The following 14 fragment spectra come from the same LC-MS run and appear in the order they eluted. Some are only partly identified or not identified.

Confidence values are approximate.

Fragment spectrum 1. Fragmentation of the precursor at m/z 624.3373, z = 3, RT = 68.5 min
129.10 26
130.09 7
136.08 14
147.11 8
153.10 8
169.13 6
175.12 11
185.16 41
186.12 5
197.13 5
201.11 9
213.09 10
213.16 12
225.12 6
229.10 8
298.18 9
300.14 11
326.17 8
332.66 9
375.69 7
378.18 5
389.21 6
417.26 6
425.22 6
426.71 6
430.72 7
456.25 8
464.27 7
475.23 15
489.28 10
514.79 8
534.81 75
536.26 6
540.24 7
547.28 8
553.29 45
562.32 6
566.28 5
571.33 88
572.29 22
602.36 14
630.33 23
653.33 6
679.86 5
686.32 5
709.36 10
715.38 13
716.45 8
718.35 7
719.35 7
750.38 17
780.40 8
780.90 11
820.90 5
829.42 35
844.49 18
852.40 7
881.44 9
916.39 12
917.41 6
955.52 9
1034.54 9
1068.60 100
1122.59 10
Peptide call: LVPMAVHGALTAYENRK as its M+1 isotope 99%
Mods: none; Chemical formula: C83H136N24O23S; Monoisotopic mass: 1868.9931 Da; Residues whose order the peaks leave open: L1-V2, G8-L10, Y13-E14, N15-R16
Peak assignments: 147.11 (y1 +K), 417.26 (y3 +NR), 709.36 (y5 +YE), 780.40 (y6 +A), 881.44 (y7 +T), 1122.59 (y10 +GAL), 630.33 (y11(2+) +H), 679.86 (y12(2+) +V), 715.38 (y13(2+) +A), 780.90 (y14(2+) +M), 829.42 (y15(2+) +P), 213.16 (b2 +LV), 129.10 (y1-H2O), 130.09 (y1-NH3), 553.29 (y10-NH3(2+)), 820.90 (y15-NH3(2+)), 185.16 (a2), 300.14 (internal PMA), 536.26 (internal PMAVH), 136.08 (immonium Y)

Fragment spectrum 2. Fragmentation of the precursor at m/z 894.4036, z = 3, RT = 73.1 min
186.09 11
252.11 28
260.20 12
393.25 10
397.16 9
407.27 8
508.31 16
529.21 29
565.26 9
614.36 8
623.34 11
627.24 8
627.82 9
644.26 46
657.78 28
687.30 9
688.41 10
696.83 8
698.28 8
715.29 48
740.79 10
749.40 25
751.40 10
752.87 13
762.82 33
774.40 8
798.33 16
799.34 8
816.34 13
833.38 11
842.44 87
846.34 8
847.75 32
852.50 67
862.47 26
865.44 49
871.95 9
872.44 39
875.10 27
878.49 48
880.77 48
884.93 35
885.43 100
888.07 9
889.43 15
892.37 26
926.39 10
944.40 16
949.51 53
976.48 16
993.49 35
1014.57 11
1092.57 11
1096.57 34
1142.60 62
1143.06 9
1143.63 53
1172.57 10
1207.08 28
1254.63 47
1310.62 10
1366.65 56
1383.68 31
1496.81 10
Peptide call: HNYNWTQGQNAGGC[Carbamidomethyl]VQNQDTFLK as its M+1 isotope 99%
Mods: carbamidomethylation on C14; Chemical formula: C114H166N36O38S; Monoisotopic mass: 2679.1884 Da; Residues whose order the peaks leave open: H1-N2, Y3-N4, G8-A11, G12-C14, L22-K23
Peak assignments: 260.20 (y2 +LK), 407.27 (y3 +F), 508.31 (y4 +T), 623.34 (y5 +D), 751.40 (y6 +Q), 865.44 (y7 +N), 993.49 (y8 +Q), 1092.57 (y9 +V), 1366.65 (y12 +GGC[Carbamidomethyl]), 252.11 (b2 +HN), 529.21 (b4 +YN), 715.29 (b5 +W), 816.34 (b6 +T), 944.40 (b7 +Q), 657.78 (b11(2+)), 976.48 (y8-NH3), 397.16 (b3-H2O), 798.33 (b6-H2O), 926.39 (b7-H2O), 687.30 (a5), 888.07 (prec-H2O(3+)), 186.09 (internal AGG)

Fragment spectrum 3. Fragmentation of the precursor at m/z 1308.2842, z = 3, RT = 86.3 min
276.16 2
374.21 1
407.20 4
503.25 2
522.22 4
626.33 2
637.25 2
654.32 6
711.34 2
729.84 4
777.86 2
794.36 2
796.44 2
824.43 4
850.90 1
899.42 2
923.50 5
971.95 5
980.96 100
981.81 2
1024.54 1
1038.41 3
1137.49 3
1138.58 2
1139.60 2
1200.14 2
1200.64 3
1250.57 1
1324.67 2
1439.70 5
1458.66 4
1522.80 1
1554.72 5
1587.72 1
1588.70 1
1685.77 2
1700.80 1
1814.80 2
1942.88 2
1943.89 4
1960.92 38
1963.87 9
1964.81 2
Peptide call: no confident match

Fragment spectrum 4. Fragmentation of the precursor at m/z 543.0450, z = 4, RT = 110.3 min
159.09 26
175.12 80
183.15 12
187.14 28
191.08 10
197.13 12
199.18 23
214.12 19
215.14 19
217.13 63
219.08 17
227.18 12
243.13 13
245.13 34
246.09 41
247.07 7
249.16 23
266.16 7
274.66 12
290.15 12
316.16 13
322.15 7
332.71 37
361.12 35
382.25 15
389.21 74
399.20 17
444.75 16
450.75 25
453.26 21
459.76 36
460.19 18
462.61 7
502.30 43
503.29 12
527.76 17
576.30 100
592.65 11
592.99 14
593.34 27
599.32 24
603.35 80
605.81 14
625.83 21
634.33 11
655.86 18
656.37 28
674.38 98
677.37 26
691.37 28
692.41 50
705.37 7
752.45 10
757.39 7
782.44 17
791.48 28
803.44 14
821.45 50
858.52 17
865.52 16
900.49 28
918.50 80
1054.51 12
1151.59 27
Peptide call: HKIDVVVNMDVPFATIVDR as its M+1 isotope 99%
Mods: none; Chemical formula: C97H158N26O28S; Monoisotopic mass: 2167.1460 Da; Residues whose order the peaks leave open: H1-K2, I3-V5, M9-D10
Peak assignments: 175.12 (y1 +R), 290.15 (y2 +D), 389.21 (y3 +V), 502.30 (y4 +I), 603.35 (y5 +T), 674.38 (y6 +A), 821.45 (y7 +F), 918.50 (y8 +P), 459.76 (y8(2+)), 266.16 (b2 +HK), 593.34 (b5 +IDV), 692.41 (b6 +V), 791.48 (b7 +V), 453.26 (b8(2+) +N), 1151.59 (b10 +MD), 576.30 (b10(2+)), 625.83 (b11(2+) +V), 803.44 (y7-H2O), 900.49 (y8-H2O), 450.75 (y8-H2O(2+)), 444.75 (b8-NH3(2+)), 187.14 (internal TI-CO), 197.13 (internal VP), 214.12 (internal VN), 215.14 (internal TI), 217.13 (internal PF-CO), 219.08 (internal MD-CO), 245.13 (internal PF), 246.09 (internal NM), 247.07 (internal MD), 316.16 (internal PFA), 361.12 (internal NMD), 460.19 (internal VNMD)

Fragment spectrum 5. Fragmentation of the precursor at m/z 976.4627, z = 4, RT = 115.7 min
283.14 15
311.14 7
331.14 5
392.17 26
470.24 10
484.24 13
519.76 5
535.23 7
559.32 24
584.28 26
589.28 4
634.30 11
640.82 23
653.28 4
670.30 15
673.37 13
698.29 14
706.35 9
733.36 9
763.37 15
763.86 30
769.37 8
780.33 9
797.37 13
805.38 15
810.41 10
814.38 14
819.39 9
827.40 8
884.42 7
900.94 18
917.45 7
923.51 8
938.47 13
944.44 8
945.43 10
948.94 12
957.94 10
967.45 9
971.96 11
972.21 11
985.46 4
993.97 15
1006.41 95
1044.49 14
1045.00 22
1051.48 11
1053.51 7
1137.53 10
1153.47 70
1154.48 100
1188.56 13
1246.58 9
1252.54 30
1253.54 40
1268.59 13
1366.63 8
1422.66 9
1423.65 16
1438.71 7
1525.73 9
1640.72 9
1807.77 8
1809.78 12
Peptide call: DIANRYPHAELMDTWTWFQSGINTDGAHNPVTSR as its M+2 isotope 99%
Mods: none; Chemical formula: C171H250N50O54S; Monoisotopic mass: 3899.8074 Da; Residues whose order the peaks leave open: D1-Y6, P7-H8, G21-I22, N23-T24, G26-A27, P30-R34
Peak assignments: 559.32 (y5), 673.37 (y6 +N), 810.41 (y7 +H), 938.47 (y9 +GA), 1053.51 (y10 +D), 1268.59 (y12 +NT), 1438.71 (y14 +GI), 1525.73 (y15 +S), 763.37 (y15(2+)), 827.40 (y16(2+) +Q), 900.94 (y17(2+) +F), 993.97 (y18(2+) +W), 1044.49 (y19(2+) +T), 1137.53 (y20(2+) +W), 733.36 (b6), 484.24 (b8(2+) +PH), 519.76 (b9(2+) +A), 584.28 (b10(2+) +E), 640.82 (b11(2+) +L), 706.35 (b12(2+) +M), 763.86 (b13(2+) +D), 814.38 (b14(2+) +T), 957.94 (b16(2+) +WT), 1188.56 (b19(2+) +WFQ), 985.46 (y18-NH3(2+)), 1423.65 (y25-NH3(2+)), 805.38 (b14-H2O(2+)), 948.94 (b16-H2O(2+)), 1045.00 (y19(2+)+i)

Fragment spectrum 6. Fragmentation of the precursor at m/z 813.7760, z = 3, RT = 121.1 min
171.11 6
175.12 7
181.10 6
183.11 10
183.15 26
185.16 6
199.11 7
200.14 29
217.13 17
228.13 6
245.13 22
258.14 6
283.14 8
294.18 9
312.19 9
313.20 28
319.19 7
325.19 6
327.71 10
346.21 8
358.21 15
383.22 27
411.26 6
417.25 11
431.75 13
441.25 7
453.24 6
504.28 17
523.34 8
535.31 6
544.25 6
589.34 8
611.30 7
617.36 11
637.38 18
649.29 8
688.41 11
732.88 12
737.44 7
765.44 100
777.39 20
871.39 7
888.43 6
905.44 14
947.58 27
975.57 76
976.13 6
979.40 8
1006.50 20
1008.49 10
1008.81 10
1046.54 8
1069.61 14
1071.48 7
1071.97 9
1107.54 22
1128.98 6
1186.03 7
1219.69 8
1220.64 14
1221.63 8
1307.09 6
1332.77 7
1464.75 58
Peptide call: [Carbamyl]-LRPLNQPIPFLTTQC[Carbamidomethyl]ISAAQK 85%
Mods: carbamylation on the N-terminus and carbamidomethylation on C15; Chemical formula: C108H179N31O31S; Monoisotopic mass: 2438.3104 Da; Mass error: -1.7 ppm; Residues whose order the peaks leave open: L1-R2, P3-L4, P9-F10, A19-K21
Peak assignments: 346.21 (y3 +AQK), 417.25 (y4 +A), 504.28 (y5 +S), 617.36 (y6 +I), 777.39 (y7 +C[Carbamidomethyl]), 905.44 (y8 +Q), 1006.50 (y9 +T), 1107.54 (y10 +T), 1464.75 (y13 +PFL), 732.88 (y13(2+)), 313.20 (b2 +[Carbamyl]-LR), 523.34 (b4 +PL), 637.38 (b5 +N), 319.19 (b5(2+)), 765.44 (b6 +Q), 383.22 (b6(2+)), 431.75 (b7(2+) +P), 975.57 (b8 +I), 1219.69 (b10 +PF), 1332.77 (b11 +L), 258.14 (y2-NH3), 888.43 (y8-NH3), 737.44 (a6), 947.58 (a8), 200.14 (internal LN-CO), 217.13 (internal PF-CO), 228.13 (internal LN), 245.13 (internal PF), 325.19 (internal PLN), 358.21 (internal IPF), 453.24 (internal PLNQ)

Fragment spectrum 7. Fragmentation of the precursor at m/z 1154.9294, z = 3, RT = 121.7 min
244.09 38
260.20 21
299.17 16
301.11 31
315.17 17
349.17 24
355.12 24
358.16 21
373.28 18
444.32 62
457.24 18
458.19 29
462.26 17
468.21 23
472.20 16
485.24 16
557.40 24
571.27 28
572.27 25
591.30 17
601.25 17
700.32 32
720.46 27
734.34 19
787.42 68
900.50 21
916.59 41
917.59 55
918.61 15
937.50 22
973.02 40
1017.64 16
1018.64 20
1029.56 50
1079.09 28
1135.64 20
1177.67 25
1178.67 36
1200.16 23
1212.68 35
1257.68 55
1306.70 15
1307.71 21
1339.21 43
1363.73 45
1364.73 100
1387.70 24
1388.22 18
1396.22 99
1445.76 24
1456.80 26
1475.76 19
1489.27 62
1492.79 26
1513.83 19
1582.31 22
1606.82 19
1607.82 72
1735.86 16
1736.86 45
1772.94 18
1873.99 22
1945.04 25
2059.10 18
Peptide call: LANGESVNYDELVIATGTTGPFPSKLPVEIDSK as its M+1 isotope 99%
Mods: none; Chemical formula: C154H245N37O53; Monoisotopic mass: 3460.7613 Da; Residues whose order the peaks leave open: L1-N3, G4-E5, G17-T19, P21-F22, P23-K25, P27-V28, D31-K33
Peak assignments: 349.17 (y3 +DSK), 462.26 (y4 +I), 591.30 (y5 +E), 787.42 (y7 +PV), 900.50 (y8 +L), 1212.68 (y11 +PSK), 1456.80 (y13 +PF), 1513.83 (y14 +G), 1772.94 (y17 +GTT), 1873.99 (y18 +T), 937.50 (y18(2+)), 1945.04 (y19 +A), 973.02 (y19(2+)), 1029.56 (y20(2+) +I), 1079.09 (y21(2+) +V), 1135.64 (y22(2+) +L), 1200.16 (y23(2+) +E), 1257.68 (y24(2+) +D), 1339.21 (y25(2+) +Y), 1396.22 (y26(2+) +N), 1445.76 (y27(2+) +V), 1489.27 (y28(2+) +S), 1582.31 (y30(2+) +GE), 299.17 (b3 +LAN), 485.24 (b5 +GE), 572.27 (b6 +S), 468.21 (b5-NH3), 301.11 (internal NGE), 358.16 (internal DEL)

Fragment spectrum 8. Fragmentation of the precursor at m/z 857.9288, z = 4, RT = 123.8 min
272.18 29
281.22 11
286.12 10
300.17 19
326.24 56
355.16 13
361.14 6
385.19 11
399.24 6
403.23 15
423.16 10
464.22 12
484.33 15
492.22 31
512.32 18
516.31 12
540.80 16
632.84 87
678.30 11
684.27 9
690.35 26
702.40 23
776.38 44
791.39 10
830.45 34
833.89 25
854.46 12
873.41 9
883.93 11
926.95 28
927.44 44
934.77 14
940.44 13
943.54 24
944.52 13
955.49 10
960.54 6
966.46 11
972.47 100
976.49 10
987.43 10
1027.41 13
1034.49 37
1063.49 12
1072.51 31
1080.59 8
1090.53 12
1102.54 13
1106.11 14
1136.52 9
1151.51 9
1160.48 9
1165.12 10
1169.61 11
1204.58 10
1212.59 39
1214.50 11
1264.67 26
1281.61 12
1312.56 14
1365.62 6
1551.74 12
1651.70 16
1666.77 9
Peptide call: VLLWPQEHPFGNGVSVDGDDPSHIQWILDR as its M+2 isotope 95%
Mods: none; Chemical formula: C156H228N42O46; Monoisotopic mass: 3425.6793 Da; Residues whose order the peaks leave open: V1-L3, P5-H8, P9-F10, G11-G13, S15-V16, G18-D19, P21-S22, L28-R30
Peak assignments: 403.23 (y3 +LDR), 516.31 (y4 +I), 702.40 (y5 +W), 830.45 (y6 +Q), 943.54 (y7 +I), 1080.59 (y8 +H), 540.80 (y8(2+)), 1264.67 (y10 +PS), 632.84 (y10(2+)), 690.35 (y11(2+) +D), 1551.74 (y13 +GD), 776.38 (y13(2+)), 1666.77 (y14 +D), 833.89 (y14(2+)), 926.95 (y16(2+) +SV), 976.49 (y17(2+) +V), 1090.53 (y20(2+) +GNG), 1212.59 (y22(2+) +PF), 972.47 (y26(3+)), 1034.49 (y27(3+) +W), 326.24 (b3 +VLL), 512.32 (b4 +W), 484.33 (a4), 272.18 (internal LW-CO), 300.17 (internal LW), 355.16 (internal PQE), 492.22 (internal PQEH), 927.44 (y16(2+)+i)

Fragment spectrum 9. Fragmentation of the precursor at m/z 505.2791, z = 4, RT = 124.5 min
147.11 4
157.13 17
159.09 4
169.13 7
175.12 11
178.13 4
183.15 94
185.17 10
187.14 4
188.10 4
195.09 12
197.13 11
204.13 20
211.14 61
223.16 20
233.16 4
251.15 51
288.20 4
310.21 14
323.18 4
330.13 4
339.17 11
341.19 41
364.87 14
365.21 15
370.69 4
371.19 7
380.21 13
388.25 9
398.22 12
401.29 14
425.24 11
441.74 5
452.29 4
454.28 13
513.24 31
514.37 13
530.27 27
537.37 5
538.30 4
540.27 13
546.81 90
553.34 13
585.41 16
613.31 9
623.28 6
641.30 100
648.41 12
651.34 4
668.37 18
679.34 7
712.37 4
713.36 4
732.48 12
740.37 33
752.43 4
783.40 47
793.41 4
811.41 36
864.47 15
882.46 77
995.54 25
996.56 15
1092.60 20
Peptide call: HLFDQVALPLVDDVLHGK as its M+2 isotope 99%
Mods: none; Chemical formula: C93H146N24O26; Monoisotopic mass: 2015.0840 Da; Residues whose order the peaks leave open: H1-L2
Peak assignments: 147.11 (y1 +K), 204.13 (y2 +G), 341.19 (y3 +H), 454.28 (y4 +L), 553.34 (y5 +V), 668.37 (y6 +D), 783.40 (y7 +D), 882.46 (y8 +V), 441.74 (y8(2+)), 995.54 (y9 +L), 1092.60 (y10 +P), 546.81 (y10(2+)), 364.87 (y10(3+)), 752.43 (y14(2+)), 251.15 (b2 +HL), 398.22 (b3 +F), 513.24 (b4 +D), 641.30 (b5 +Q), 740.37 (b6 +V), 370.69 (b6(2+)), 811.41 (b7 +A), 323.18 (y3-H2O), 651.34 (y6-NH3), 380.21 (b3-H2O), 223.16 (a2), 613.31 (a5), 183.15 (internal LP-CO), 195.09 (internal HG), 211.14 (internal LP), 310.21 (internal PLV), 330.13 (internal VDD), 425.24 (internal PLVD), 540.27 (internal PLVDD), 365.21 (y10(3+)+i), 371.19 (b6(2+)+i)

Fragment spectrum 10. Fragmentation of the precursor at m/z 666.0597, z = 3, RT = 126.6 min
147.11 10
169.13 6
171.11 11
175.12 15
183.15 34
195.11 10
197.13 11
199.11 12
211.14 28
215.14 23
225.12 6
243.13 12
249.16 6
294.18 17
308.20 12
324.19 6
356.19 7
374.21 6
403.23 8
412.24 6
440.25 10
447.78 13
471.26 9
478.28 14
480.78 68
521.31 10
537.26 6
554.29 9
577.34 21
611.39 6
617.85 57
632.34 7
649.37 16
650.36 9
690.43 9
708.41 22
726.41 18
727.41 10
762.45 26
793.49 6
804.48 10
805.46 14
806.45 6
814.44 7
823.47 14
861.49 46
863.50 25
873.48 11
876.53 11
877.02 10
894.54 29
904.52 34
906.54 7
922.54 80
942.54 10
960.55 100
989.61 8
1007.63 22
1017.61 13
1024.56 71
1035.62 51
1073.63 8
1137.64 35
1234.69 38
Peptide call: ELVLRDPVLPTLQNIFK as its M+1 isotope 99%
Mods: none; Chemical formula: C93H155N23O25; Monoisotopic mass: 1994.1564 Da; Residues whose order the peaks leave open: E1-L2, V3-R5, N14-I15
Peak assignments: 147.11 (y1 +K), 294.18 (y2 +F), 521.31 (y4 +NI), 649.37 (y5 +Q), 762.45 (y6 +L), 863.50 (y7 +T), 960.55 (y8 +P), 480.78 (y8(2+)), 1073.63 (y9 +L), 877.02 (y15(2+)), 243.13 (b2 +EL), 611.39 (b5 +VLR), 726.41 (b6 +D), 823.47 (b7 +P), 412.24 (b7(2+)), 922.54 (b8 +V), 1035.62 (b9 +L), 632.34 (y5-NH3), 942.54 (y8-H2O), 225.12 (b2-H2O), 324.19 (b3-H2O), 708.41 (b6-H2O), 805.46 (b7-H2O), 403.23 (b7-H2O(2+)), 904.52 (b8-H2O), 1017.61 (b9-H2O), 215.14 (a2), 894.54 (a8), 1007.63 (a9), 169.13 (internal PV-CO), 171.11 (internal PT-CO), 183.15 (internal LP-CO), 197.13 (internal PV), 199.11 (internal PT), 211.14 (internal LP), 356.19 (internal LQN), 440.25 (internal PTLQ), 554.29 (internal PTLQN)

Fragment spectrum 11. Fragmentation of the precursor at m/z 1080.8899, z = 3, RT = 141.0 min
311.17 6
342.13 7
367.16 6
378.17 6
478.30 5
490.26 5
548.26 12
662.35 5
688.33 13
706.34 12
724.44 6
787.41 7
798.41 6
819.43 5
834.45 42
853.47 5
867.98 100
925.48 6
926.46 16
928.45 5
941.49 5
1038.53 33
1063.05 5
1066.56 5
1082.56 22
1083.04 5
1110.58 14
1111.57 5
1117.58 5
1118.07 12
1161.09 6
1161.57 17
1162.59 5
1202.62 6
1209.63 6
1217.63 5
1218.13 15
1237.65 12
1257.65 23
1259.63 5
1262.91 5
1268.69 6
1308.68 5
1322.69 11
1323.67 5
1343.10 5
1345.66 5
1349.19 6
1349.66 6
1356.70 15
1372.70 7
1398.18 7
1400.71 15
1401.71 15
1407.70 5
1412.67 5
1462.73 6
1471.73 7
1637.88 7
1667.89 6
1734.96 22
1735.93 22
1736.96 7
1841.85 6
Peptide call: VAASVDYVISASPEDPPLAVFAIQHIMNQR as its M+2 isotope 90%
Mods: none; Chemical formula: C145H228N38O44S; Monoisotopic mass: 3237.6492 Da; Residues whose order the peaks leave open: V1-Y7, A11-S12, P13-E14, P17-A19, A22-I23, H25-I26, M27-R30
Peak assignments: 548.26 (y4), 798.41 (y6 +HI), 926.46 (y7 +Q), 1110.58 (y9 +AI), 1257.65 (y10 +F), 1356.70 (y11 +V), 1637.88 (y14 +PLA), 1734.96 (y15 +P), 867.98 (y15(2+)), 925.48 (y16(2+) +D), 1038.53 (y18(2+) +PE), 1117.58 (y20(2+) +AS), 1161.09 (y21(2+) +S), 1217.63 (y22(2+) +I), 706.34 (b7), 311.17 (b4-H2O), 688.33 (b7-H2O), 787.41 (b8-H2O), 342.13 (internal PED), 378.17 (internal VDY), 478.30 (internal PPLAV), 1218.13 (y22(2+)+i)

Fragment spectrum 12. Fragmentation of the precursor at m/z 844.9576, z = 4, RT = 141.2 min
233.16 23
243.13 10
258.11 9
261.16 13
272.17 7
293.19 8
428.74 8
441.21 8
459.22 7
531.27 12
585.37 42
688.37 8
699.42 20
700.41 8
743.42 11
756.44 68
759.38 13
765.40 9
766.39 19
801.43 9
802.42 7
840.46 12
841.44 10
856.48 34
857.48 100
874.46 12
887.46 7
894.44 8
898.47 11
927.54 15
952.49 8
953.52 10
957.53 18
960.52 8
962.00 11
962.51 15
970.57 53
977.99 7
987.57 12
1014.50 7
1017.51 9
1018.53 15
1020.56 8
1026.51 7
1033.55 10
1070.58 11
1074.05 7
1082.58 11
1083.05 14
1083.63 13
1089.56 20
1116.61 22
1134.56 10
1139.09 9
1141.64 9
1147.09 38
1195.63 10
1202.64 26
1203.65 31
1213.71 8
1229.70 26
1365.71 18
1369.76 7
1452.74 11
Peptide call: LFETALREEIYSKVDQLQEIITGNPTVIR as its M+1 isotope 99%
Mods: none; Chemical formula: C151H247N39O48; Monoisotopic mass: 3374.8086 Da; Residues whose order the peaks leave open: L1-F2, E3-E8, K13-V14, D15-Q16, P25-R29
Peak assignments: 585.37 (y5), 293.19 (y5(2+)), 699.42 (y6 +N), 756.44 (y7 +G), 857.48 (y8 +T), 970.57 (y9 +I), 261.16 (b2 +LF), 960.52 (b8), 1089.56 (b9 +E), 1202.64 (b10 +I), 1365.71 (b11 +Y), 1452.74 (b12 +S), 840.46 (b14(2+) +KV), 962.00 (b16(2+) +DQ), 1018.53 (b17(2+) +L), 1082.58 (b18(2+) +Q), 1147.09 (b19(2+) +E), 1203.65 (b20(2+) +I), 1074.05 (b18-NH3(2+)), 233.16 (a2), 243.13 (internal EI), 258.11 (internal QE), 962.51 (b16(2+)+i)

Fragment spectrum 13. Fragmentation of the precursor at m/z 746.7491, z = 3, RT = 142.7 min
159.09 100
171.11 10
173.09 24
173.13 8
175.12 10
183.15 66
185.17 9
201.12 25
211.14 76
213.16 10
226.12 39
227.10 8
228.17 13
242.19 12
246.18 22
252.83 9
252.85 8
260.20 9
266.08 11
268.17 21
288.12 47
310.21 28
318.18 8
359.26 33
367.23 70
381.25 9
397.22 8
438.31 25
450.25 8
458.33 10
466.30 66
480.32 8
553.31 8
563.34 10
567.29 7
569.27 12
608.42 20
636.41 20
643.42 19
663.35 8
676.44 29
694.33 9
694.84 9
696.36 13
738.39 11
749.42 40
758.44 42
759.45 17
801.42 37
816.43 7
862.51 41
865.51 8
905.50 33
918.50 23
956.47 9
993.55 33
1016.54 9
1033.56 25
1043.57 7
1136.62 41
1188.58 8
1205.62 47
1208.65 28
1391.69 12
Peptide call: GIPLVGVPLWGDQFDNAVLVK as its M+1 isotope 99%
Mods: none; Chemical formula: C106H165N25O28; Monoisotopic mass: 2236.2256 Da; Residues whose order the peaks leave open: G1-I2, G6-V7, P8-L9, G11-D12, N16-A17, V20-K21
Peak assignments: 246.18 (y2 +VK), 359.26 (y3 +L), 458.33 (y4 +V), 643.42 (y6 +NA), 758.44 (y7 +D), 905.50 (y8 +F), 1033.56 (y9 +Q), 1205.62 (y11 +GD), 1391.69 (y12 +W), 696.36 (y12(2+)), 801.42 (y14(2+) +PL), 171.11 (b2 +GI), 268.17 (b3 +P), 381.25 (b4 +L), 480.32 (b5 +V), 636.41 (b7 +GV), 228.17 (y2-H2O), 1016.54 (y9-NH3), 1188.58 (y11-NH3), 608.42 (a7), 310.21 (internal PLV), 367.23 (internal PLVG), 397.22 (internal PLW), 466.30 (internal PLVGV), 569.27 (internal PLWGD), 159.09 (immonium W)

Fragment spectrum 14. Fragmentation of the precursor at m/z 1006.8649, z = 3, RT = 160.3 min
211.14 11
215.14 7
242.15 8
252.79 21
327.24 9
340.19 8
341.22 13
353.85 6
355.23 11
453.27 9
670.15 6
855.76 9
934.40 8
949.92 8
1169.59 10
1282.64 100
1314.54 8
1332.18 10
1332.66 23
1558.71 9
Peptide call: ALGIVPESEWEQFITALRQELPSTFR as its M+1 isotope 60%
Peak assignments: 1169.59 (y19(2+)), 1282.64 (y21(2+) +PE), 1332.18 (y22(2+) +V), 242.15 (b3 +ALG), 355.23 (b4 +I), 327.24 (a4), 211.14 (internal LP), 215.14 (internal IT), 340.19 (internal ELP)

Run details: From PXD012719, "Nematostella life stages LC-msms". Taxon: Nematostella vectensis. The proteins had been digested by trypsin. These are HCD spectra acquired on Q Exactive.